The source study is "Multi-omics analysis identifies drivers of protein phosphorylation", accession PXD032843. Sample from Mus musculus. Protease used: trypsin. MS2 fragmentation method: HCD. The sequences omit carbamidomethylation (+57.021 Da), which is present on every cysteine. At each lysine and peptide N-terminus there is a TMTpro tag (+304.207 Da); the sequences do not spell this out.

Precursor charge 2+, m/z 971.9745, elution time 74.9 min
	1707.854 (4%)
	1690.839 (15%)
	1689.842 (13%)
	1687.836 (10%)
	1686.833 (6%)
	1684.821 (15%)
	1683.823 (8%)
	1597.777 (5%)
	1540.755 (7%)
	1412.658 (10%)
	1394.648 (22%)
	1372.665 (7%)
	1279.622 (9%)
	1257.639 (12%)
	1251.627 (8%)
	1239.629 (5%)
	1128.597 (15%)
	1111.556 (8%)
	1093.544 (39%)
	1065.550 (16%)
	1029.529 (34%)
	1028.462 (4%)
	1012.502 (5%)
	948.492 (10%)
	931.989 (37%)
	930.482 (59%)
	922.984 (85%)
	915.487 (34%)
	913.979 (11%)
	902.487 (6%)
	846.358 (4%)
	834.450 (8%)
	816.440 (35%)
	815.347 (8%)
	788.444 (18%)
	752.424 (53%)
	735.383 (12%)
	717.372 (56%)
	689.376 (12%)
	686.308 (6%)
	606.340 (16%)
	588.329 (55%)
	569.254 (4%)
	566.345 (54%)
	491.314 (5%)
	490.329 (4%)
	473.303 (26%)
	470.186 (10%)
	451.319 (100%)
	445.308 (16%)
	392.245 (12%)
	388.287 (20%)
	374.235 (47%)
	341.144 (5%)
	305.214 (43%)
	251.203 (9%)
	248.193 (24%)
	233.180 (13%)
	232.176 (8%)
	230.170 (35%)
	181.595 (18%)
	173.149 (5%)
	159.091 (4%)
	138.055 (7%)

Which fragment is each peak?
m/z 451.32: y1+
m/z 566.35: y2+
m/z 752.42: y3+
m/z 915.49: y4+
m/z 1029.53: y5+
m/z 1128.60: y6+
m/z 1257.64: y7+
m/z 1372.67: y8+
m/z 686.31: b3+
m/z 815.35: b4+
m/z 1028.46: b6+
m/z 1012.50: y5-NH3+
m/z 1239.63: y7-H2O+
m/z 473.30: b2-H3PO4+
m/z 588.33: b3-H3PO4+
m/z 717.37: b4-H3PO4+
m/z 816.44: b5-H3PO4+
m/z 930.48: b6-H3PO4+
m/z 1093.54: b7-H3PO4+
m/z 1279.62: b8-H3PO4+
m/z 1394.65: b9-H3PO4+
m/z 922.98: precursor-H3PO4++
m/z 159.09: immonium W
m/z 305.21: tag ion

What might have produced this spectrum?
S[Phospho]VDEVNYWDK
Confidence: near certain

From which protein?
2-oxoisovalerate dehydrogenase subunit alpha, mitochondrial (Bckdha, P50136), residues 344 to 353.

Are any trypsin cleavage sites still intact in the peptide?
No.